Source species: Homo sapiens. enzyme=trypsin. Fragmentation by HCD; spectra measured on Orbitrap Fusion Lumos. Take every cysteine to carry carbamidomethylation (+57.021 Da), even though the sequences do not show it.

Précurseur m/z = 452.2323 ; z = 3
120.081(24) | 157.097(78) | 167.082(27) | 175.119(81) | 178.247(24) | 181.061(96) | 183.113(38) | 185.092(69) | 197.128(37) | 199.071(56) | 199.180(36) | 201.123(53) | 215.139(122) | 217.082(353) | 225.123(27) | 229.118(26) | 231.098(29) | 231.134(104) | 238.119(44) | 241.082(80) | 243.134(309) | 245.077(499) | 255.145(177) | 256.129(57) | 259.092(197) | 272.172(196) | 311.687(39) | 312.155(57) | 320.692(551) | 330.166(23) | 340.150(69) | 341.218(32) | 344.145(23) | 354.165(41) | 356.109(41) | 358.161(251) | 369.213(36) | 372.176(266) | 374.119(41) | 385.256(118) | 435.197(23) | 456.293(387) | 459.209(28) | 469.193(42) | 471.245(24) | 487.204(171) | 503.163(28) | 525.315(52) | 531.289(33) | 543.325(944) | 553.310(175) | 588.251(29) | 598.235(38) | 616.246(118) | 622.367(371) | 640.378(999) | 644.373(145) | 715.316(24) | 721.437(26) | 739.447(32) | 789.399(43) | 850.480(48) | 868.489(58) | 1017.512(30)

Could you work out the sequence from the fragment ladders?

The precursor appears at m/z 452.2323 with charge 3+; its neutral mass is 1353.675 Da.

For the y series, read from the C-terminus and start from water plus a proton (19.018):
y1 175.119: +156.101 = R
y2 272.172: +97.053 = P
y3 385.256: +113.084 = L/I
y4 456.293: +71.037 = A
y5 543.325: +87.032 = S
y6 640.378: +97.053 = P
y7 739.447: +99.069 = V
y8 868.489: +129.042 = E
Beyond the last y ion, up to the whole peptide (MH+): 486.19 = a gap (residues unknown)

b series | from N-terminus | start H+ (1.007):
b2 245.077: +244.070 = maybe D + E, or M(+15.99) + P; order not shown
b3 358.161: +113.084 = L/I
b4 487.204: +129.043 = E
b5 616.246: +129.042 = E
b6 715.316: +99.070 = V

Partial sequence: <244.070>LEEVPSALPR. L is written for L/I.

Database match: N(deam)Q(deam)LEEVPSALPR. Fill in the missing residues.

244.070: N(deam)Q(deam), 244.070 by calculation
The peptide's calculated mass is 1353.678 Da.

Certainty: secure
Matched peaks:
640.378	y6
543.325	y5
320.692	y6++
245.077	b2
456.293	y4
622.367	y6-H2O
217.082	a2
243.134	internal-Q(deam)L
372.176	internal-Q(deam)LE
358.161	b3
259.092	internal-EE
272.172	y2
255.145	y2-NH3
487.204	b4
215.139	internal-Q(deam)L-CO
385.256	y3
616.246	b5
175.119	y1
241.082	internal-EE-H2O
157.097	internal-PS-CO
340.150	b3-H2O
185.092	internal-PS
868.489	y8
256.129	internal-PSA
201.123	internal-EV-CO
525.315	y5-H2O
850.480	y8-H2O
238.119	internal-PSA-H2O
469.193	b4-H2O
354.165	internal-Q(deam)LE-H2O
311.687	y6-H2O++
598.235	b5-H2O
197.128	internal-VP
369.213	internal-PSAL
739.447	y7
231.098	internal-EE-CO
588.251	a5
459.209	a4
167.082	internal-PS-H2O
229.118	internal-EV
721.437	y7-H2O
471.245	internal-LEEV
715.316	b6
330.166	a3